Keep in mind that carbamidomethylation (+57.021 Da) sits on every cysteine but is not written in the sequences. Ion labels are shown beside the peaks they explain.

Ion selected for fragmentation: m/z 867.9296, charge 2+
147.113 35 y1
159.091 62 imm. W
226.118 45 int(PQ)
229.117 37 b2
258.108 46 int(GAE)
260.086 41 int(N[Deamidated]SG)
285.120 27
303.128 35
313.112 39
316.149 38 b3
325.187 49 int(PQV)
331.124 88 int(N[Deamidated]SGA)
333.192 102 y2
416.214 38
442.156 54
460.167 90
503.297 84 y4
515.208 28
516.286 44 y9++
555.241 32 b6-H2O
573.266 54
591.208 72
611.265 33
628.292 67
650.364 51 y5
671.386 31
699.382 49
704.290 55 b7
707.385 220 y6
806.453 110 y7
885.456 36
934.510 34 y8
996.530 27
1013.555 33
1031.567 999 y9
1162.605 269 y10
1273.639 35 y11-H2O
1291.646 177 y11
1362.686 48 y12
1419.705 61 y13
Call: LN[Deamidated]SGAEMPQVGFGLWK (0.98)
PTMs: deamidation on N2
Molecular formula: C79H119N19O23S
Intensity explained: 79%
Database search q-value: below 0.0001
Protein match: NADP-dependent oxidoreductase domain-containing protein (SMACR_04649, A0A8S8ZGR5)
Location: 118-133
Species: Sordaria macrospora
Observed mass: 1733.845 Da
Order not fixed by the main ion series: L1-N2, G13-L14

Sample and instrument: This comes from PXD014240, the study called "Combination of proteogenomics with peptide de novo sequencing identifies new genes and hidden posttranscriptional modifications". Sample source (organism): Sordaria macrospora. Enzyme: trypsin.